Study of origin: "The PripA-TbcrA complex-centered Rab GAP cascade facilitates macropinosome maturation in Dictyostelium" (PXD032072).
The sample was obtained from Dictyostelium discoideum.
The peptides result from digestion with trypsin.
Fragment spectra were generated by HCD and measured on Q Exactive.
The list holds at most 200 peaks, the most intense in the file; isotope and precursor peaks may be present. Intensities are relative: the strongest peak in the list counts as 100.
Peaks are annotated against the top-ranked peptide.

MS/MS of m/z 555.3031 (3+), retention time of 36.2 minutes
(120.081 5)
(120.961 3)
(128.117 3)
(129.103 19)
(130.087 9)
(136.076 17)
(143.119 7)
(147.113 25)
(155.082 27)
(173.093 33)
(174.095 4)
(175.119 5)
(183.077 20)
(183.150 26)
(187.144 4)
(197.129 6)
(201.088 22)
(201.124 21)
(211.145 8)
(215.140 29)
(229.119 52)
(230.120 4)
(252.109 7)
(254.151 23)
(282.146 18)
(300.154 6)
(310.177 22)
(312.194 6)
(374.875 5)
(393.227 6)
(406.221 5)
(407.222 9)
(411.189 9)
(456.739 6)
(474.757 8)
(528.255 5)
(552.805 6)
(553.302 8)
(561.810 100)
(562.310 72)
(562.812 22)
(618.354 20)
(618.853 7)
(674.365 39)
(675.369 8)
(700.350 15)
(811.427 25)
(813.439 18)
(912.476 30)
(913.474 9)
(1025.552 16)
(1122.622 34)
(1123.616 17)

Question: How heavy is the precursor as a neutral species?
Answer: Computed: 1662.887 Da. Method: (m/z − 1.00728) × 3.

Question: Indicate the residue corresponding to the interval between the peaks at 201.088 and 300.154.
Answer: The spacing comes out at 99.066. That corresponds to valine (V), residue mass 99.068.

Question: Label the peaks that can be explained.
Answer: y(1) +K = 147.113, y(2) +Y = 310.177, y(5) +HNL = 674.365, y(6) +H = 811.427, y(6)++ = 406.221, y(7) +T = 912.476, y(7)++ = 456.739, y(8) +L = 1025.552, y(9) +P = 1122.622, y(9)++ = 561.810, y(10)++ +L = 618.354, b(2) +EA = 201.088, b(3) +V = 300.154, y(1)-H2O = 129.103, y(1)-NH3 = 130.087, y(9)-H2O++ = 552.805, y(9)-NH3++ = 553.302, b(2)-H2O = 183.077, b(3)-H2O = 282.146, b(4)-H2O = 411.189, a(2) = 173.093, internal LP-CO = 183.150, internal LT-CO = 187.144, internal LT-H2O = 197.129, internal VE-CO = 201.124, internal LP = 211.145, internal LT = 215.140, internal VE = 229.119, internal HN = 252.109, internal PLT = 312.194, internal HNLY = 528.255, internal PLTHHN = 700.350, Y immonium = 136.076, a(2) M+1 = 174.095, internal VE M+1 = 230.120, y(9)++ M+1 = 562.310, y(9)++ M+2 = 562.812, y(10)++ M+1 = 618.853, y(5) M+1 = 675.369, y(7) M+1 = 913.474, y(9) M+1 = 1123.616

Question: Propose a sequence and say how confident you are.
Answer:
* EAVELPLTHHNLYK: 99%

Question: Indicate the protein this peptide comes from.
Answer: 26S proteasome regulatory subunit 6B homolog (psmC4, P34123), residues 164 to 177.

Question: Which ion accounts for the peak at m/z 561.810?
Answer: That peak, m/z 561.810, is y(9)++: the last 9 residues (PLTHHNLYK), charge 2+.

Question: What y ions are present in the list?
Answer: y1, y2, y5, y6, y7, y8, y9 and y10.

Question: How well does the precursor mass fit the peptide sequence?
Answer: The theoretical m/z is 555.2983, which gives an error of +8.7 ppm.